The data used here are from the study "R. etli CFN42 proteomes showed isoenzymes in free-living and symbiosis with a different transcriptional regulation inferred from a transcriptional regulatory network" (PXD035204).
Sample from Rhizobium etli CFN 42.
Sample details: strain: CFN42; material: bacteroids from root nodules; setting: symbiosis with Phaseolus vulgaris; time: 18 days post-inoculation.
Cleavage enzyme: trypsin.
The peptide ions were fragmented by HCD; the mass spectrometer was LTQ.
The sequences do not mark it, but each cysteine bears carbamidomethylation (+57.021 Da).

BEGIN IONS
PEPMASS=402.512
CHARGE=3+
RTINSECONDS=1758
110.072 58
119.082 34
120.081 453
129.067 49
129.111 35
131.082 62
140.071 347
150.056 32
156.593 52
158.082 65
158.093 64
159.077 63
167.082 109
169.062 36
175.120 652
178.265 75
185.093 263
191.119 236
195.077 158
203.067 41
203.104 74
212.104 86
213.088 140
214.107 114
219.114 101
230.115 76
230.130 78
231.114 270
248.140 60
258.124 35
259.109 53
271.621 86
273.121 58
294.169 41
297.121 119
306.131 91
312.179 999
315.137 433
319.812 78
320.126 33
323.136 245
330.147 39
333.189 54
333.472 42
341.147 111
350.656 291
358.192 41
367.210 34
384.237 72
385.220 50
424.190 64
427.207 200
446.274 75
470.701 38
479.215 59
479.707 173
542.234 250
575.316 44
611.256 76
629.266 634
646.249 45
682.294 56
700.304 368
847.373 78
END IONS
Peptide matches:
- ETQFASDDHR 0.99
Molecular formula: C49H72N16O20 | Matched intensity: 68% | From protein: Probable oxidoreductase protein (RHE_CH01593, Q2K9U1) | Order not fixed by the main ion series: E1-Q3
Interpreted peaks: 110.072 = H immonium | 120.081 = F immonium | 131.082 = internal AS-CO | 156.593 = y2^2 | 158.093 = y1-NH3 | 159.077 = internal AS | 175.120 = y1 | 191.119 = internal FA-CO | 203.067 = internal SD | 203.104 = a2 | 213.088 = b2-H2O | 214.107 = y3^2 | 219.114 = internal FA | 271.621 = y4^2 | 294.169 = y2-H2O | 306.131 = y5-H2O^2 | 312.179 = y2 | 315.137 = y5^2 | 341.147 = b3-H2O | 350.656 = y6^2 | 424.190 = y7^2 | 427.207 = y3 | 479.215 = y8-H2O^2 | 479.707 = y8-NH3^2 | 542.234 = y4 | 611.256 = y5-H2O | 629.266 = y5 | 682.294 = y6-H2O | 700.304 = y6 | 847.373 = y7
Another precursor seems to contribute: AGTEIASR [z=2] - 129.067 = b2 | 230.115 = b3 | 333.189 = y3 | 446.274 = y4 | 575.316 = y5